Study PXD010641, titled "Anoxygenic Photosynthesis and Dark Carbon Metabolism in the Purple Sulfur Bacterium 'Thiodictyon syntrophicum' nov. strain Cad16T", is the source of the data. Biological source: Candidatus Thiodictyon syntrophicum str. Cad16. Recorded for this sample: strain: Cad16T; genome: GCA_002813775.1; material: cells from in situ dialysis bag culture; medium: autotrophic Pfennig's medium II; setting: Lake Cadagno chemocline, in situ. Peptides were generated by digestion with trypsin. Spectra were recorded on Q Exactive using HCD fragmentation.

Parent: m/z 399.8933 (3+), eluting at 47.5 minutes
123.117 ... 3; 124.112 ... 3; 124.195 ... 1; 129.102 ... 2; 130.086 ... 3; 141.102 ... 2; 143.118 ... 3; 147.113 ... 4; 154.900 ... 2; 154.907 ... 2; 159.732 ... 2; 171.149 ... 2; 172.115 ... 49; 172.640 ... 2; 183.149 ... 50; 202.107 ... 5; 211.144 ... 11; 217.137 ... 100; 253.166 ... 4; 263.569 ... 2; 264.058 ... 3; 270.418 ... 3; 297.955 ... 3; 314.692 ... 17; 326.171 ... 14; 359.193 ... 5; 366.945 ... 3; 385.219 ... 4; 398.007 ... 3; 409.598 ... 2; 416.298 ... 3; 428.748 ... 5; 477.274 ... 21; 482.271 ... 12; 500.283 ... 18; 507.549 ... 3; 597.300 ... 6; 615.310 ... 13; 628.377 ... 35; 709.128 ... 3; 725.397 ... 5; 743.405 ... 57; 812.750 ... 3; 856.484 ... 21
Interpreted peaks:
y1	147.11
y3	359.19
y5	628.38
y5^2	314.69
y6	743.41
y7	856.48
y7^2	428.75
y8^2	477.27
y1-H2O	129.10
y1-NH3	130.09
y6-H2O	725.40
a2	217.14
IP-CO internal	183.15
IP internal	211.14
PID internal	326.17
DIR internal	385.22
DIRP internal	482.27
Peptide candidates:
* MIPIDIRPDK (confident, 99%)
PTMs: none
Molecular formula: C53H92N14O15S
Mass error: -0.5 ppm
Bonds covered: 6 of 9
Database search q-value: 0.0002
Protein's organism: Candidatus Thiodictyon
Observed mass: 1196.658 Da